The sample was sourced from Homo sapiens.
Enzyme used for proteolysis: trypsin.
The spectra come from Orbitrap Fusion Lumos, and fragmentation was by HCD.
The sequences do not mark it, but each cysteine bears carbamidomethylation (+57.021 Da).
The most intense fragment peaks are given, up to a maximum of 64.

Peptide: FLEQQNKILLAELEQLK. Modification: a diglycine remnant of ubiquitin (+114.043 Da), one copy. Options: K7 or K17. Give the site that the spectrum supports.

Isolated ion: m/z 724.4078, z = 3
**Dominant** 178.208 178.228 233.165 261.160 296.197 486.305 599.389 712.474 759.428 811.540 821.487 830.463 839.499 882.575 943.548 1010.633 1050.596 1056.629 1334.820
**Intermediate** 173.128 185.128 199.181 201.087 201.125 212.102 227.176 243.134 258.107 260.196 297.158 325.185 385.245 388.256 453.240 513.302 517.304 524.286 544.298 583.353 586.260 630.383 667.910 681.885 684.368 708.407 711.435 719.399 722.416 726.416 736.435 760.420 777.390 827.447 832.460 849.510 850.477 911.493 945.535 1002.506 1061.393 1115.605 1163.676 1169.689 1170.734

y(7) at 830.463, y(8) at 943.548 and y(9) at 1056.629 can be matched with the modification on K7, but not with it on K17. It is on K7, making the peptide FLEQQNK(gg)ILLAELEQLK.

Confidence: almost certain
Fragment ions: 830.463 = y(7); 943.548 = y(8); 1056.629 = y(9); 233.165 = a(2); 759.428 = y(6); 261.160 = b(2); 1002.506 = b(7); 630.383 = y(5); 517.304 = y(4); 260.196 = y(2); 388.256 = y(3); 583.353 = int(NK(gg)IL)